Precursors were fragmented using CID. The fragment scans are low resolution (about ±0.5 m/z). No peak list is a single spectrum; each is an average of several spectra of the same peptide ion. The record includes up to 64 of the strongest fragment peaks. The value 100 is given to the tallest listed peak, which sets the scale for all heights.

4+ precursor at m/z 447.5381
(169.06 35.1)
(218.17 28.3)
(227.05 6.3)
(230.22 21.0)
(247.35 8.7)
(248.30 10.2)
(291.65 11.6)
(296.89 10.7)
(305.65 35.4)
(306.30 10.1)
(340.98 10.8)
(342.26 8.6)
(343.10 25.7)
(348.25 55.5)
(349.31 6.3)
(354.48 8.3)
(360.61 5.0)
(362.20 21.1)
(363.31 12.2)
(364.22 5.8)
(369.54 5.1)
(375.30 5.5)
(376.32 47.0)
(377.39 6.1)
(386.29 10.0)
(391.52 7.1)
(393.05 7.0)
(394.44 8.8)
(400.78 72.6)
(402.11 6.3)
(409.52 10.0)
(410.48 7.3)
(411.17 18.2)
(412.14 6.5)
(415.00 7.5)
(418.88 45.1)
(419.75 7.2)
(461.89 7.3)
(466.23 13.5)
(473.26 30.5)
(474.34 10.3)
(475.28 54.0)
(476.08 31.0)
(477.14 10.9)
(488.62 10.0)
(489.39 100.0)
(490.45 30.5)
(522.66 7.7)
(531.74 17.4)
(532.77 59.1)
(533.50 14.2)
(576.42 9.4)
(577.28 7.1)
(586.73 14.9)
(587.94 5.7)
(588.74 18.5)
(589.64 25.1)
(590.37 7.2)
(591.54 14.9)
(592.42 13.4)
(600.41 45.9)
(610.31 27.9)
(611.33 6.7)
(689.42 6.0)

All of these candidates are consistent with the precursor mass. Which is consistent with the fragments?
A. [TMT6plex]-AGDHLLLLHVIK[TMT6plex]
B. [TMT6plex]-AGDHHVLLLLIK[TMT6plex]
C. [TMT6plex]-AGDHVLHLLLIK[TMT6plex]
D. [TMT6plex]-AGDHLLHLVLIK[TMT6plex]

Best fit: A

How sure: firm, 99%
Fragment assignments: 305.65 [b4++], 362.20 [b5++], 376.32 [y1], 377.39 [y1 M+1], 400.78 [b9+++], 418.88 [b6++], 473.26 [b3], 474.34 [b3 M+1], 475.28 [b7++], 489.39 [y2], 490.45 [y2 M+1], 532.77 [y7++], 589.64 [y8++], 591.54 [b9-H2O++], 600.41 [b9++], 610.31 [b4], 611.33 [b4 M+1]